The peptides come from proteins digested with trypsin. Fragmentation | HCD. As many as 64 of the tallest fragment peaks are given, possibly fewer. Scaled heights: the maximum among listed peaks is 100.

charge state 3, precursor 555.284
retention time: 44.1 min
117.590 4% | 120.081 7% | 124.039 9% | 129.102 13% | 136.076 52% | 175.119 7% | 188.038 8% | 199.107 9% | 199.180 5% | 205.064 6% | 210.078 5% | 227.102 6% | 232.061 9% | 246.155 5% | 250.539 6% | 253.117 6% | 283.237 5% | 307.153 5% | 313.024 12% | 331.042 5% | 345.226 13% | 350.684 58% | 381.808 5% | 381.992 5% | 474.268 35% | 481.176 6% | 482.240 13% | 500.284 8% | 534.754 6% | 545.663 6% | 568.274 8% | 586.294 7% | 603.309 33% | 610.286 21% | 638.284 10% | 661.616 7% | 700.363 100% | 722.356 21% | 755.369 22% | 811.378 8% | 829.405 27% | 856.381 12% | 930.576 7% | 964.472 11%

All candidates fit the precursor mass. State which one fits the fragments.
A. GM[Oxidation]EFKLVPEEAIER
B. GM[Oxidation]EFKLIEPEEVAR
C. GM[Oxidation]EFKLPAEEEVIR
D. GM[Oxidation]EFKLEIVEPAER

Option B. Tally of matched b and y ions: 4 for A, 12 for B, 4 for C and 7 for D.

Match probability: 0.99
Annotation:
immonium F 120.081
y1 175.119
EP-CO internal 199.107
b2 205.064
EP internal 227.102
y2 246.155
y3 345.226
y6++ 350.684
y4 474.268
b4 481.176
y5 603.309
y6 700.363
b6 722.356
y7 829.405
b8 964.472